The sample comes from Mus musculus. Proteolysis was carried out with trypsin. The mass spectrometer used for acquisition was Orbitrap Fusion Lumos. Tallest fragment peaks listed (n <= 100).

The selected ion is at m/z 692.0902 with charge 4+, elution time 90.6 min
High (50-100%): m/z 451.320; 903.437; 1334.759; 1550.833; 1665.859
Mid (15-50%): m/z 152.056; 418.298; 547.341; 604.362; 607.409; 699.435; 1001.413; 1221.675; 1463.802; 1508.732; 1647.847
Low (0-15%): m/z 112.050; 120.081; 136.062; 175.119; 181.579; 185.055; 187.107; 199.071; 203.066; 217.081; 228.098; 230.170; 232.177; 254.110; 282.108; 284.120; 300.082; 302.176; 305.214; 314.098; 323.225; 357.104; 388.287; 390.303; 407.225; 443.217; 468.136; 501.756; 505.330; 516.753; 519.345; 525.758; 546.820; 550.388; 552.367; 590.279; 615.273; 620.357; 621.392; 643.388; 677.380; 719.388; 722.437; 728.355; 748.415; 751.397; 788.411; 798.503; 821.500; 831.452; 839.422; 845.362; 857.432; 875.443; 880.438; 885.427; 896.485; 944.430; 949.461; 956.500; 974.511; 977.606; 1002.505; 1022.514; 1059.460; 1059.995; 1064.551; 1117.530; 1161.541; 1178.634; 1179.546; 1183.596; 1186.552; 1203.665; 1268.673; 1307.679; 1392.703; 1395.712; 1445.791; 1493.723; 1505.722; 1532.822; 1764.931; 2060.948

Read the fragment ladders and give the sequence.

Charge 4+ and m/z 692.0902 put the neutral mass of the precursor at 2764.332 Da.

Beginning at water plus a proton (19.018), read the y ions from the C-terminus:
y1 451.320: +432.302 = K(+304.21)
y2 550.388: +99.068 = V
y3 607.409: +57.021 = G
y4 722.437: +115.028 = D
y5 821.500: +99.063 = V
y6 977.606: +156.106 = R
y8 1221.675: +244.069 = a gap (could be D + E, or M(+15.99) + P, in either order)
y9 1334.759: +113.084 = L/I
y10 1463.802: +129.043 = E
y11 1550.833: +87.031 = S
y12 1665.859: +115.026 = D
y13 1764.931: +99.072 = V
Spacing between the final y ion and MH+: 1000.41 = a stretch that the mass alone does not identify

The b series is read from the N-terminus and starts from a proton (1.007):
b1 418.298: +417.291 = L/I with the terminal +304.21
b2 547.341: +129.043 = E
b3 604.362: +57.021 = G
b4 719.388: +115.026 = D
b ion 1001.413: +282.025 = a stretch that the mass alone does not identify

Together the steps give [TMTpro]-LEGD<gap 282.025>VDSEL<gap 244.069>RVDGVK[TMTpro], with each open stretch written as its mass. Each L may be isoleucine.

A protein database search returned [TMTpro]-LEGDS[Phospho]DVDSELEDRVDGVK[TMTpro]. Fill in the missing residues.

S[Phospho]D accounts for the 282.025 gap (calc. 282.025).
ED accounts for the 244.069 gap (calc. 244.070).
The whole peptide comes to 2764.330 Da, against 2764.332 measured.

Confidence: near certain, 99%
Explained peaks: [(903.437, "b6-H3PO4+"), (1665.859, "y12+"), (451.320, "y1+"), (1334.759, "y9+"), (1550.833, "y11+"), (547.341, "b2+"), (418.298, "b1+"), (1221.675, "y8+"), (1001.413, "b6+"), (604.362, "b3+"), (1647.847, "y12-H2O+"), (1463.802, "y10+"), (607.409, "y3+"), (305.214, "intact tag"), (977.606, "y6+"), (546.820, "y7++"), (1117.530, "b8-H3PO4+"), (719.388, "b4+"), (722.437, "y4+"), (1445.791, "y10-H2O+"), (788.411, "b5-H3PO4+"), (1002.505, "b7-H3PO4+"), (390.303, "a1+"), (203.066, "int DS"), (199.071, "int SE-H2O"), (550.388, "y2+"), (1764.931, "y13+"), (185.055, "int DS-H2O"), (821.500, "y5+"), (2060.948, "b16-H3PO4+"), (1532.822, "y11-H2O+"), (217.081, "int SE"), (519.345, "a2+"), (1203.665, "y8-H2O+")]